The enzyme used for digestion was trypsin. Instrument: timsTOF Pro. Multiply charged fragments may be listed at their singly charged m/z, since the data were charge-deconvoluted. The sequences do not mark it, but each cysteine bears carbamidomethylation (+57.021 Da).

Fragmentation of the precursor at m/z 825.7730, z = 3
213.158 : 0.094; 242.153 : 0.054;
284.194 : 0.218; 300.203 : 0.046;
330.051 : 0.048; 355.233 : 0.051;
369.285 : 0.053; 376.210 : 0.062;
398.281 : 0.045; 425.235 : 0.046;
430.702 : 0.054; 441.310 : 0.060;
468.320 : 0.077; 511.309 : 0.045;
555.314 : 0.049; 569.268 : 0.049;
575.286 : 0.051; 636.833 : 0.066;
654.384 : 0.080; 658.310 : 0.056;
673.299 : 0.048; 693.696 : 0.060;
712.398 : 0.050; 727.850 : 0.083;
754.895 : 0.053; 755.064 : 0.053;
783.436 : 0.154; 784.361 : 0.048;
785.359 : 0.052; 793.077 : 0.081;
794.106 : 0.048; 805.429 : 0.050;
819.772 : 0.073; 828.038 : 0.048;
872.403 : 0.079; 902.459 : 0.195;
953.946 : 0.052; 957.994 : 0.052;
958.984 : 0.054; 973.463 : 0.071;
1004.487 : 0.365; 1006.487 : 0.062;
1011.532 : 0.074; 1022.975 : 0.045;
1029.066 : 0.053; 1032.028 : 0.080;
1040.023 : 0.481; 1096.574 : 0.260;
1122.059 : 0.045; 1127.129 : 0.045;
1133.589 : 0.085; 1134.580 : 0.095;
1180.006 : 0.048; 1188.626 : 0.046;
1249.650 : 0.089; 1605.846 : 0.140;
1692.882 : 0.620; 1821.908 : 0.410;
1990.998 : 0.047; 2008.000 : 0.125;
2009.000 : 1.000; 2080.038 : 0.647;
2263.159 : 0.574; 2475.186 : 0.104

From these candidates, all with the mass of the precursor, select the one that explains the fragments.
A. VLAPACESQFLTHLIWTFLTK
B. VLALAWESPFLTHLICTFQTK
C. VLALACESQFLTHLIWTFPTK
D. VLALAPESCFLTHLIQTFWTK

VLALAWESPFLTHLICTFQTK, listed as B.

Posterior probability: 99%
Annotation: 784.361 (y6), 754.895 (y12²⁺), 1605.846 (y13), 1692.882 (y14), 1821.908 (y15), 2008.000 (y16), 1004.487 (y16²⁺), 1040.023 (y17²⁺), 1096.574 (y18²⁺), 2263.159 (y19), 1188.626 (y20²⁺), 213.158 (b2), 284.194 (b3), 468.320 (b5), 783.436 (b7), 902.459 (y15-H2O²⁺), 1990.998 (y16-NH3), 819.772 (precursor-H2O³⁺)